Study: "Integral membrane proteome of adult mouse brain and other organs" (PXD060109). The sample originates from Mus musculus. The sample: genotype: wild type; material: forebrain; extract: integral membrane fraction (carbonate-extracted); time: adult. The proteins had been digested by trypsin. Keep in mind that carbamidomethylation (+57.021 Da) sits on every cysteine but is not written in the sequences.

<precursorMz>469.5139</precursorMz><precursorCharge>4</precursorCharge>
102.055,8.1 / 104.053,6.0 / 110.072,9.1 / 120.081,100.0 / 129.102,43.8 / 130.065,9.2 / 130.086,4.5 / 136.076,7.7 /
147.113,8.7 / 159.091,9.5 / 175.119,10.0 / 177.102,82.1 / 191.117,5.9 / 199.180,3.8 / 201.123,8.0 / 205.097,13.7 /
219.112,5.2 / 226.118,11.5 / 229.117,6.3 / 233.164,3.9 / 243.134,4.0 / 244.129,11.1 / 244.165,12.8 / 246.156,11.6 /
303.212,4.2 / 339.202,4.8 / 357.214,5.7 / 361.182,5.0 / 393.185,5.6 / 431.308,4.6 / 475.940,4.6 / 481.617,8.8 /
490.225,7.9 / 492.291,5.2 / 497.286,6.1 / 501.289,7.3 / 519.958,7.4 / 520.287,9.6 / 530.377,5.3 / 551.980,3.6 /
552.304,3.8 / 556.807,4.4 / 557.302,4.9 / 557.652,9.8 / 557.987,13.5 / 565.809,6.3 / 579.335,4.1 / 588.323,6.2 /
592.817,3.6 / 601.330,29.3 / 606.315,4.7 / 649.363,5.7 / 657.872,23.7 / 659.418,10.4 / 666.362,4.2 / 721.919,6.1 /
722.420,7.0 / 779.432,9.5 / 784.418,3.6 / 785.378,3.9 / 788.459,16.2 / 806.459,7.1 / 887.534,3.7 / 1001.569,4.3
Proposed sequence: ALDYALQVNVIEDKRK [probable, 90%]
Chemical formula: C83H139N23O26 | Precursor error: +0.2 ppm | Intensity explained: 18% | Backbone bonds with an ion: 6 of 15 | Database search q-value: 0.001 | Source protein: Arf-GAP with coiled-coil, ANK repeat and PH domain-containing protein 1 (Acap1, Q8K2H4) | Organism: Mus musculus | Residues whose order the peaks leave open: A1-V8, I11-D13
Assignments: y1-H2O 129.102; y6 788.459; y13-H2O^2 779.432; y1 147.113; immonium E 102.055; immonium Y 136.076; y8^2 501.289; y3 431.308; y1-NH3 130.086; y8 1001.569; y2 303.212; y7 887.534